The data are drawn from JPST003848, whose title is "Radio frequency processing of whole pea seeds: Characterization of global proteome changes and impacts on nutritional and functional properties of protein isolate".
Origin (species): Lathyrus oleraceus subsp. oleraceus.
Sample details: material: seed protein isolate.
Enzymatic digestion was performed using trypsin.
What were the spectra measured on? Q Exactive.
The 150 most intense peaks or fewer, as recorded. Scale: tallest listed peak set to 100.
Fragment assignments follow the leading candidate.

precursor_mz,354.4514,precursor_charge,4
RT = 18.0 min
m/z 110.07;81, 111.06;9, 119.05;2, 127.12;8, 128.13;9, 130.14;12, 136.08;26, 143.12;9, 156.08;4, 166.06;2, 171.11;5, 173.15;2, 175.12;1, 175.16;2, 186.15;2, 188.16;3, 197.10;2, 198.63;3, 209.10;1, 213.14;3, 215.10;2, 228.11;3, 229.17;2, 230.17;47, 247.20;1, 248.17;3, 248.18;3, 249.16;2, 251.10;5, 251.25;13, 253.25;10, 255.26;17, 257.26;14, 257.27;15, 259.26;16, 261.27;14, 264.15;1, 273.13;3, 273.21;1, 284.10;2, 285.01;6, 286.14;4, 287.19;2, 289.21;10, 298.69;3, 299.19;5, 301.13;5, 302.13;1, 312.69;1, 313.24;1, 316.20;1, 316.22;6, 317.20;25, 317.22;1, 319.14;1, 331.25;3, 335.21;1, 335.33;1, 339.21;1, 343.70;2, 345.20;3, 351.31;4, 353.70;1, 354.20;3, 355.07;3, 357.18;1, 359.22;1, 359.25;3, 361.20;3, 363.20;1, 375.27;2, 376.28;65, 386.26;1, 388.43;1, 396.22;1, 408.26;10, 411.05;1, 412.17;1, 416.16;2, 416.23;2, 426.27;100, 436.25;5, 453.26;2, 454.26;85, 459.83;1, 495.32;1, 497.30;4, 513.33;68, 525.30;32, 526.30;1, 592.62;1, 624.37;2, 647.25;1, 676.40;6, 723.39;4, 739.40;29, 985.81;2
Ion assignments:
376.28,y1 +K[TMT6plex]
513.33,y2 +H
676.40,y3 +Y
396.22,y4^2 +D
317.20,b1 +[TMT6plex]-S
454.26,b2 +H
525.30,b3 +A
624.37,b4 +V
312.69,b4^2
739.40,b5 +D
359.25,y1-17
495.32,y2-18
436.25,b2-18
361.20,b5-18^2
289.21,a1
426.27,a2
497.30,a3
143.12,int. AV-28
171.11,int. AV
209.10,int. HA
215.10,int. VD
273.13,int. YH-28
286.14,int. AVD
301.13,int. YH
416.16,int. DYH
110.07,H immonium
136.08,Y immonium
230.17,whole tag
127.12,reporter
128.13,reporter
130.14,reporter
302.13,int. YH+i
526.30,b3+i
Possible identities:
1. [TMT6plex]-SHAVDYHK[TMT6plex]: 99%
Modifications: a TMT 6/10/11-plex tag on the N-terminus and a TMT 6/10/11-plex tag on K8
Error: -0.4 ppm
Species: Pisum sativum
Residues whose order the peaks leave open: none